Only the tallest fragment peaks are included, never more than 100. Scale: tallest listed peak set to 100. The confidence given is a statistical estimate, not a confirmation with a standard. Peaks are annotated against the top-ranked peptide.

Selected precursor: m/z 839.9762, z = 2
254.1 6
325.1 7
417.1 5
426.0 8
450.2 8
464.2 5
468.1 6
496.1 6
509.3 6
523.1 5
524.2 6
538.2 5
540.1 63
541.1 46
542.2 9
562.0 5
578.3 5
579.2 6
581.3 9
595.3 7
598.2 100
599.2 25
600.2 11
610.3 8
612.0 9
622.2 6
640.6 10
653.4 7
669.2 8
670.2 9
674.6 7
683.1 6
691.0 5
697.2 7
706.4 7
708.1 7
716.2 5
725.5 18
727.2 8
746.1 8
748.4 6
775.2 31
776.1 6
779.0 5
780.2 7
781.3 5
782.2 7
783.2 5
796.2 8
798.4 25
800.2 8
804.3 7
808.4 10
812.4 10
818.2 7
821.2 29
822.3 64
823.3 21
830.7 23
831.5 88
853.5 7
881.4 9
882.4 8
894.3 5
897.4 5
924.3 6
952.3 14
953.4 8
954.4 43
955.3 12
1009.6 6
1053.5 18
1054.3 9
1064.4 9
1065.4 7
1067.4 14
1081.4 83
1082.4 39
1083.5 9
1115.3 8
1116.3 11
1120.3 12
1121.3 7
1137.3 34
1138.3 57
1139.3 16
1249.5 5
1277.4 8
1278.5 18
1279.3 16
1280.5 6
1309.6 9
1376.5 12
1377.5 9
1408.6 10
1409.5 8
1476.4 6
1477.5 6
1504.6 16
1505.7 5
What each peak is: b2-NH3 (254.1) | y5 (598.2) | y5 13C (599.2) | b5 (612.0) | a6 (697.2) | b6-NH3 (708.1) | y6 (727.2) | y7-H2O (780.2) | b7 (782.2) | y7 (798.4) | precursor-H2O^2 (830.7) | b8 (881.4) | y8 (897.4) | b9 (952.3) | b9 13C (953.4) | y9 (954.4) | y9 13C (955.3) | a10 (1053.5) | b10-NH3 (1064.4) | b10-NH3 13C (1065.4) | y10 (1067.4) | b10 (1081.4) | b10 13C (1082.4) | a12 (1249.5) | b12 (1277.4) | y12 (1309.6) | b13 (1376.5) | b13 13C (1377.5) | y13 (1408.6) | y13 13C (1409.5) | b14 (1504.6) | b14 13C (1505.7)
Interpretation: NRVNQLGVAEPVVQR
Est. probability: 0.99
Modifications: none
Theoretical neutral mass: 1677.9275 Da
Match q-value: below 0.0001
Order taken from the database: N1-R2, N4-Q5, P11-V12

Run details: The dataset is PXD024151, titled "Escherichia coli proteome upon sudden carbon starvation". Sample species: Escherichia coli. The study compares the proteome of Escherichia coli in exponential growth in LB with cells that were suddenly shifted to carbon-free M9 salts for 4 hours. Each condition has two biological replicates, analysed label-free. Sample conditions: material: cells. Proteolytic enzyme: trypsin. These are CID spectra acquired on LTQ Orbitrap Elite. Fragment m/z values are accurate only to about 0.5.